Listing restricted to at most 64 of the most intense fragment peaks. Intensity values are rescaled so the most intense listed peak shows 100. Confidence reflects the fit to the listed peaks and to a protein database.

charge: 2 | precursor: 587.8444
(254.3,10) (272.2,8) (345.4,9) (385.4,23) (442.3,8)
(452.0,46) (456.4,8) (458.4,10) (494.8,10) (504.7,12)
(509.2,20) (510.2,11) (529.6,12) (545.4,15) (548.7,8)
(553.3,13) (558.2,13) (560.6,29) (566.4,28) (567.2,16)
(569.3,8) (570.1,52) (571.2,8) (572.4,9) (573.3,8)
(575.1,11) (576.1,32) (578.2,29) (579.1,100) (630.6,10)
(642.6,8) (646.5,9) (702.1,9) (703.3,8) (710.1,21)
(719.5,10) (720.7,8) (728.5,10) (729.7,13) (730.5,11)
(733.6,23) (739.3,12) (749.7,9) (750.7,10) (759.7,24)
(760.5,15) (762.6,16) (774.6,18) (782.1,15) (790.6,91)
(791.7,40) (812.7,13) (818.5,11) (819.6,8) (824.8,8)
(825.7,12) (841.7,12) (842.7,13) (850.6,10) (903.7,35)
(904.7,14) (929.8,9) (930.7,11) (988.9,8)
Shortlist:
1) GTIIGSTSLVAR - 99%
Calculated monoisotopic mass: 1173.6717 Da | Precursor mass error: +2.1 ppm | Share of listed intensity explained: 36% | Bonds covered: 8 of 11 | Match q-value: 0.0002 | Neutral mass: 1173.674 Da
Identified fragments: 254.3: b3-H2O | 272.2: b3 | 345.4: y3 | 385.4: b4 | 442.3: b5 | 458.4: y4 | 545.4: y5 | 579.1: prec-H2O++ | 646.5: y6 | 733.6: y7 | 790.6: y8 | 791.7: y8 13C | 903.7: y9 | 904.7: y9 13C | 929.8: b10

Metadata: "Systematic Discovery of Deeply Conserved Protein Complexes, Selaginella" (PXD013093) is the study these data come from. The sample material stems from Selaginella moellendorffii. Protease: trypsin. The instrument was Orbitrap Fusion Lumos. Expect fragment mass errors of up to 0.5 m/z.